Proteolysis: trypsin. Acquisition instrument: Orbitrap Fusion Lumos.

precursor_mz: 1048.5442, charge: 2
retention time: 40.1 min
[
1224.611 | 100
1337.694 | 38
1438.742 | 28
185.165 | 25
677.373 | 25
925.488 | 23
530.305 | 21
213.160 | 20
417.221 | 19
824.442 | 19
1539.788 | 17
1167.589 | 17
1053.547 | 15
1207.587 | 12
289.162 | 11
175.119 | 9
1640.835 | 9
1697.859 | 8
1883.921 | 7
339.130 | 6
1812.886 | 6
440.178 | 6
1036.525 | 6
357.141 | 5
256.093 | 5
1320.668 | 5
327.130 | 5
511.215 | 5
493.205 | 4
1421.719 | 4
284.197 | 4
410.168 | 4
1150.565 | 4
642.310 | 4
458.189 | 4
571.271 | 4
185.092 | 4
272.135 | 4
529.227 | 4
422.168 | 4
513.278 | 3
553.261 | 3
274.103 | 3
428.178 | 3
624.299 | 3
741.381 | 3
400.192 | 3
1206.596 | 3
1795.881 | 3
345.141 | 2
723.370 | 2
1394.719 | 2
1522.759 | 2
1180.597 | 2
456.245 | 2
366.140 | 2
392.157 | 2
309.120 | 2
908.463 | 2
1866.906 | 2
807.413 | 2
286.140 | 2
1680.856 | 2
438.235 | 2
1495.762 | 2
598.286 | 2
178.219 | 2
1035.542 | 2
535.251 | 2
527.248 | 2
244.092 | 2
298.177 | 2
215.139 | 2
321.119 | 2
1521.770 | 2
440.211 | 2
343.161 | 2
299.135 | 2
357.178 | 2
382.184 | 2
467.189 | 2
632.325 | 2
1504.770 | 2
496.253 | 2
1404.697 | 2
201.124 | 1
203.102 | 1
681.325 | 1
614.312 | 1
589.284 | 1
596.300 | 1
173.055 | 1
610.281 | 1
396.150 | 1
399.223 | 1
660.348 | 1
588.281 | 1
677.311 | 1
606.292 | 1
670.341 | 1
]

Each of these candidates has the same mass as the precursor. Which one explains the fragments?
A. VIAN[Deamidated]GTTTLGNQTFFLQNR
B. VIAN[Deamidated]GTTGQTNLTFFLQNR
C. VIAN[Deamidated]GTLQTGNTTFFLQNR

Pick A, VIAN[Deamidated]GTTTLGNQTFFLQNR. How many b and y ions match? 21 for A, 17 for B and 16 for C.

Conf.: 99%
Assigned peaks:
175.119	y1+
289.162	y2+
417.221	y3+
530.305	y4+
677.373	y5+
824.442	y6+
925.488	y7+
1053.547	y8+
1167.589	y9+
1224.611	y10+
1337.694	y11+
1438.742	y12+
1539.788	y13+
1640.835	y14+
1697.859	y15+
1812.886	y16+
1883.921	y17+
213.160	b2+
284.197	b3+
399.223	b4+
456.245	b5+
272.135	y2-NH3+
400.192	y3-NH3+
513.278	y4-NH3+
660.348	y5-NH3+
807.413	y6-NH3+
908.463	y7-NH3+
1035.542	y8-H2O+
1036.525	y8-NH3+
1150.565	y9-NH3+
1206.596	y10-H2O+
1207.587	y10-NH3+
1320.668	y11-NH3+
1421.719	y12-NH3+
1521.770	y13-H2O+
1522.759	y13-NH3+
1866.906	y17-NH3+
438.235	b5-H2O+
741.381	b8-H2O+
185.165	a2+
173.055	internal N[Deamidated]G
185.092	internal TT-H2O
203.102	internal TT
215.139	internal TL
244.092	internal AN[Deamidated]G
256.093	internal N[Deamidated]GT-H2O
274.103	internal N[Deamidated]GT
345.141	internal AN[Deamidated]GT
357.178	internal IAN[Deamidated]G